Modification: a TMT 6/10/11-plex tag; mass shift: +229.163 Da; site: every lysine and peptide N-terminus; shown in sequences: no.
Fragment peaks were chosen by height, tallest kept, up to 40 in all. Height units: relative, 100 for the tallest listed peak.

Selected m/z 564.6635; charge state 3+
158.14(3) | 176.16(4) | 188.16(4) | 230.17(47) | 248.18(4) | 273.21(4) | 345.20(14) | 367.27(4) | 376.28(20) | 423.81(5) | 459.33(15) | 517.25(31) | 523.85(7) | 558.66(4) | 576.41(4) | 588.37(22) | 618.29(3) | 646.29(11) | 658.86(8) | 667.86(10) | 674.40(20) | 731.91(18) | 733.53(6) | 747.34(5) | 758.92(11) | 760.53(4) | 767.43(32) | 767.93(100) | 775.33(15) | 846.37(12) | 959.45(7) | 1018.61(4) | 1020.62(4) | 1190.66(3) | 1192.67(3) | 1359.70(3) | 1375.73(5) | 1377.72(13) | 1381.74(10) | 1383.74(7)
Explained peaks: 376.28: y1; 733.53: y2; 367.27: y2++; 423.81: y3++; 459.33: y4++; 523.85: y5++; 588.37: y6++; 674.40: y8++; 345.20: b1; 517.25: b3; 646.29: b4; 775.33: b5; 846.37: b6; 959.45: b7; 658.86: b8++; 618.29: a4; 747.34: a5; 558.66: parent-H2O+++; 230.17: whole tag
Candidate sequences:
#1 DGDEEALKK 99%
Modified residues: only the fixed ones | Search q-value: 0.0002 | Source protein: Hsp90 co-chaperone Cdc37 (Cdc37, Q24276) | Taxon: Drosophila melanogaster | Measured neutral mass: 1690.969 Da | Order not fixed by the main ion series: G2-D3

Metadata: The biological source of the sample is Drosophila melanogaster. Protein digestion was performed with trypsin. The instrument in this experiment was Orbitrap Fusion; ions were fragmented by HCD.